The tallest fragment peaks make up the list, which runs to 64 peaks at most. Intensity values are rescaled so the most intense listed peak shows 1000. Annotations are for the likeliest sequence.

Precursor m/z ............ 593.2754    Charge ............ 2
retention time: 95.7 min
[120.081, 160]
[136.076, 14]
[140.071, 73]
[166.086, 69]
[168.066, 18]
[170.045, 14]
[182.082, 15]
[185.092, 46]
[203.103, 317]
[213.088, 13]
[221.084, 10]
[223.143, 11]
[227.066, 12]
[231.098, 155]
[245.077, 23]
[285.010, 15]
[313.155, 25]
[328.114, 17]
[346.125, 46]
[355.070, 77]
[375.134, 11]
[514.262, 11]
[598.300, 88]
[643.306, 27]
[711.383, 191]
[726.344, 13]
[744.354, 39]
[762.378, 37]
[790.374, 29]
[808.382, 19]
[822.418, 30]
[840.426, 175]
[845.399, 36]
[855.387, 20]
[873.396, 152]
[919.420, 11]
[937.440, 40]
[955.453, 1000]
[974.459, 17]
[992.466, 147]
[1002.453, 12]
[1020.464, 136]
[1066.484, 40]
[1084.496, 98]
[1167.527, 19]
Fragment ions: y1 (166.09); y2 (313.16); y4 (598.30); y5 (711.38); y6 (840.43); y7 (955.45); y8 (1084.50); b2 (231.10); b3 (346.13); b6 (744.35); b7 (873.40); b8 (1020.46); y6-18 (822.42); y7-18 (937.44); y8-18 (1066.48); b2-18 (213.09); b3-18 (328.11); b6-18 (726.34); b7-18 (855.39); b8-18 (1002.45); a2 (203.10); a7 (845.40); a8 (992.47); int(ED-18) (227.07); int(ED) (245.08); int(DELR) (514.26); imm F (120.08)
Hits:
1) TEDELREFF [99%]
Molecular formula: C53H76N12O19
Monoisotopic mass: 1184.5350 Da
Error: +1.1 ppm
Explained intensity: 87%
Bonds covered: 8 of 8
Protein match: TAR DNA-binding protein 43 (TARDBP, Q13148)
Position in protein: 203-211
Neutral mass: 1184.536 Da

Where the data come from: The origin of the sample is Homo sapiens. Conditions of this sample: material: primary tumor tissue (large intestine); clinical group: colorectal adenocarcinoma; extract: HLA class I peptides (W6/32 immunoprecipitation). Prep note: protease digestion skipped. Analysis was carried out on Orbitrap Ascend.